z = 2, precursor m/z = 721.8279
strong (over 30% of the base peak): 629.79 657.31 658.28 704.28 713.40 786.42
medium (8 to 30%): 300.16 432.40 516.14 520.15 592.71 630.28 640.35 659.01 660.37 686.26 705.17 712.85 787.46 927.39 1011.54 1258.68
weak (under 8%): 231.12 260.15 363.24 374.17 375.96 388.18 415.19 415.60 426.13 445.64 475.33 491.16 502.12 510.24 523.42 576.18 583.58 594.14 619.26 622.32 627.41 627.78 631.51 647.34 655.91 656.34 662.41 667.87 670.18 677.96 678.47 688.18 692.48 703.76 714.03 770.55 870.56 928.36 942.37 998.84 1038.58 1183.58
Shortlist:
  MQQQGGRPQGGQGN | 99%
Modifications: none | Elemental formula: C55H91N23O21S | Calculated mass: 1441.6481 Da | Precursor error: -4.7 ppm | Cleavages seen: 7 of 13 | Measured neutral mass: 1441.641 Da | Residues the ladder does not order: M1-Q2, P8-Q9, G10-N14
Peak annotations:
- b7, 786.42
- y7, 657.31
- b7 isotope, 787.46
- b9, 1011.54
- y10, 927.39
- precursor-H2O 2+, 712.85
- b4, 516.14
- y12 2+, 592.71
- b6, 630.28
- y3-H2O, 300.16
- y7-NH3, 640.35
- b2, 260.15
- b3, 388.18
- y9, 870.56
- y12, 1183.58
- y10 isotope, 928.36
- y5-NH3, 415.19

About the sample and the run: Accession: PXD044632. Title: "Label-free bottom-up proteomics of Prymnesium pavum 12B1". This one is from Prymnesium parvum. Conditions of this sample: strain: 12B1; material: lyophilized cell pellet; extract: tryptic peptides (urea/SDS lysate). Cleavage enzyme: trypsin. Spectra were acquired by CID fragmentation; the instrument was Orbitrap Fusion. Expect fragment mass errors of up to 0.5 m/z.